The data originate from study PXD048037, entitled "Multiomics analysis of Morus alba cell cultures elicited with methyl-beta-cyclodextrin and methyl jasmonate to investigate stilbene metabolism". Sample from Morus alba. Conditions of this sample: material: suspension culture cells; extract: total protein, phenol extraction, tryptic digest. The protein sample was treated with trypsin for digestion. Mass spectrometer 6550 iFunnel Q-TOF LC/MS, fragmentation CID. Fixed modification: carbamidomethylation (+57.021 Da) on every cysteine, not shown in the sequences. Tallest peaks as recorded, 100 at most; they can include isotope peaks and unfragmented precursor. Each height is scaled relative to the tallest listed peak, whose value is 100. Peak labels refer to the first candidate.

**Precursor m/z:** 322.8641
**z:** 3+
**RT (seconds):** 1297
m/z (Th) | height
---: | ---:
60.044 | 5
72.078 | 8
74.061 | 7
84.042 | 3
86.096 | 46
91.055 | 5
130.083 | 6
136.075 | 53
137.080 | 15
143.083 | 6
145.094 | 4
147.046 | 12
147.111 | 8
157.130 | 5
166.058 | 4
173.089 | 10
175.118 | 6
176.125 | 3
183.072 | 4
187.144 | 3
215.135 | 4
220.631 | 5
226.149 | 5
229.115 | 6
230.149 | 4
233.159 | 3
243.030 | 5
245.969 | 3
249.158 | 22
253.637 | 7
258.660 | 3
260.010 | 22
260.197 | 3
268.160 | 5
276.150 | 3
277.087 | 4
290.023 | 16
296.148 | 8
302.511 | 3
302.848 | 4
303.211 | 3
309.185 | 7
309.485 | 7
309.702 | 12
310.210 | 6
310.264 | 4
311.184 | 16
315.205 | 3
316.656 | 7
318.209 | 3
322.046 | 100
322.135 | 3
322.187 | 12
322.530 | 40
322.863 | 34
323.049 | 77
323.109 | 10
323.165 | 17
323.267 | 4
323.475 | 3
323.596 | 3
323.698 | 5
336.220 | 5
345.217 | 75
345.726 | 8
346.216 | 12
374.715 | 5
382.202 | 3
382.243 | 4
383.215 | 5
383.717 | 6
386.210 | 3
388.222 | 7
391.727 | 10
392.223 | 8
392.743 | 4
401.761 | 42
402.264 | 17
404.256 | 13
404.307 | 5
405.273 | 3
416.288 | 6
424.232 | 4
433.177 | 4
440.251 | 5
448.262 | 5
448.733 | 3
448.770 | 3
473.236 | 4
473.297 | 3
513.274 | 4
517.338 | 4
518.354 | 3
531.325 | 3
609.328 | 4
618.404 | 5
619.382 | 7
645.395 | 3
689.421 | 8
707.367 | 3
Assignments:
V immonium: 72.078
y1++: 74.061
L/I immonium: 86.096
y1: 147.111
y2: 260.197
b5++: 276.150
b6-NH3++: 296.148
precursor+++: 322.863
y7-NH3++: 383.215
y7++: 391.727
y4: 416.288
y8++: 448.262
y6: 645.395
Putative peptide: ALHTQGVLK (confidence 70%); or YIATITKR picked at isotope +1 (confidence 15%); or another sequence or form (confidence 15%)
The evidence is split between these peptides.